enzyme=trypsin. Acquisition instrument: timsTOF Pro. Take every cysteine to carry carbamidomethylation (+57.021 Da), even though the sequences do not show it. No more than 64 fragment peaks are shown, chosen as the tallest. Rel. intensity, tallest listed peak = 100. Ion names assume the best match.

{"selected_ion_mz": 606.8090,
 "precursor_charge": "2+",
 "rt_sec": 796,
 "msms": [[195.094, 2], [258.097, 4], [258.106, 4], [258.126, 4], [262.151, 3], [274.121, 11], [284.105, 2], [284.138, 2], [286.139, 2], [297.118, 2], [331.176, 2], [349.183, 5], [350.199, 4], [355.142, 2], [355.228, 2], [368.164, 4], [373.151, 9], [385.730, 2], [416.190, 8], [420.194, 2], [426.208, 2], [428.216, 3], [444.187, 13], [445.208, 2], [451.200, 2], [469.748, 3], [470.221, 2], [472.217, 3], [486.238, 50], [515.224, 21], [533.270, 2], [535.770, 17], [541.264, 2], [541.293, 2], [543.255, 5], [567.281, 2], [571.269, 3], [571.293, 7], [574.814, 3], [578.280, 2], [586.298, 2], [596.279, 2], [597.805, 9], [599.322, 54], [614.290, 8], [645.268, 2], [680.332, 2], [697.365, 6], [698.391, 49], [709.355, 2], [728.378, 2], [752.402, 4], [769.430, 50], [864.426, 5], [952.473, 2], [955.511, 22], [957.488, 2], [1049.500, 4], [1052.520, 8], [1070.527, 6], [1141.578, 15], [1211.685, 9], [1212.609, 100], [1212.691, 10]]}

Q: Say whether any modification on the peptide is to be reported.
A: No modification to report.

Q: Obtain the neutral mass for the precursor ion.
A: 1211.603 Da. Working: subtract the proton mass 1.00728 from the m/z, then multiply by 2.

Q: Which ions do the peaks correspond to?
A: 262.151 y2 | 349.183 y3 | 486.238 y4 | 599.322 y5 | 698.391 y6 | 769.430 y7 | 955.511 y8 | 1070.527 y9 | 535.770 y9++ | 1141.578 y10 | 571.293 y10++ | 258.106 b3 | 444.187 b4 | 515.224 b5 | 614.290 b6 | 864.426 b8 | 331.176 y3-H2O | 752.402 y7-NH3 | 469.748 y8-NH3++ | 1052.520 y9-H2O | 596.279 b6-H2O | 709.355 b7-H2O | 416.190 a4 | 586.298 a6 | 597.805 p-H2O++ | 1212.609 p | 373.151 internal ADW | 472.217 internal DWAV

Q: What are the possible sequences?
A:
- AADWAVLHSSR (confident, 99%)

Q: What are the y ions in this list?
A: y2, y3, y4, y5, y6, y7, y8, y9 and y10.

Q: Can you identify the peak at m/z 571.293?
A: The m/z 571.293 peak is y10++, meaning the last 10 residues (ADWAVLHSSR), charge 2+.

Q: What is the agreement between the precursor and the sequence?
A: The expected m/z is 606.8096, making the error -1.0 ppm.

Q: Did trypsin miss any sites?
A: No, none.